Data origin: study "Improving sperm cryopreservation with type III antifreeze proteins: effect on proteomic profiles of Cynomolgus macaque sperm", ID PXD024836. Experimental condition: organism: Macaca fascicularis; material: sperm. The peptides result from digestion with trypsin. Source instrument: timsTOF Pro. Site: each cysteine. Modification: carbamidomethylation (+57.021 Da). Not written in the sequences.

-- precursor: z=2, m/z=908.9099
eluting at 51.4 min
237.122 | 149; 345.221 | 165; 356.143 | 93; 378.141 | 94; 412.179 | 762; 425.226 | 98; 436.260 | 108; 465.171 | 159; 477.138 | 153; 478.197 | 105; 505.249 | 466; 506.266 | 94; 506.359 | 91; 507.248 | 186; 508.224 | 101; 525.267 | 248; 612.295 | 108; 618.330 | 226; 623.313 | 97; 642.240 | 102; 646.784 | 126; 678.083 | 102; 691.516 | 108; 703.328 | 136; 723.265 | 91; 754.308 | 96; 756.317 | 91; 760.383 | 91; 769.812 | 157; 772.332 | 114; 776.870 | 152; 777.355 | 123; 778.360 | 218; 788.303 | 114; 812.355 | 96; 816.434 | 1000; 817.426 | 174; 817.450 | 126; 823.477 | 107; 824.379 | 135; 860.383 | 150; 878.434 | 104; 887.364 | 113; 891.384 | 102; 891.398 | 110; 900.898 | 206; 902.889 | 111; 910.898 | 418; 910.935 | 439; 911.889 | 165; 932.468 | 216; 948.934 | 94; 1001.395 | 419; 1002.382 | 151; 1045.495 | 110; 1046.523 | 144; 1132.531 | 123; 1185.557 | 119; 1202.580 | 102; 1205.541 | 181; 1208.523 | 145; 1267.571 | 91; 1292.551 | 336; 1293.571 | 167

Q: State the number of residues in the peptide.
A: Its length is 15 residues.

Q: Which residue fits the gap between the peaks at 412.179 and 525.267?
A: The gap comes to 113.088. The residue that fits is leucine or isoleucine (L/I), residue mass 113.084.

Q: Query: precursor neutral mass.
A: M = (m/z − 1.00728) × 2 = 1815.805 Da.

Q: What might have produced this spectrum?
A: TYFLSCNDPTICLGR 99%

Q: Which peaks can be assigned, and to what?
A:
ion	m/z
y7	816.434
b3	412.179
y4	505.249
b8	1001.395
y11	1292.551
b4	525.267
y5	618.330
b4-18	507.248
y10	1205.541
y3	345.221
int. SCND	477.138
y13(2+)	776.870
a2	237.122
y12(2+)	703.328
y11(2+)	646.784
b6	772.332
y9	1045.495
b5	612.295
b6-18	754.308

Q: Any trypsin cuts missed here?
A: None were missed.

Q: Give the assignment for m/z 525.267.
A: m/z 525.267 is identified as b4, representing the first 4 residues (TYFL), charge 1+.

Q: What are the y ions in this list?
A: y3, y4, y5, y7, y9, y10, y11, y12 and y13.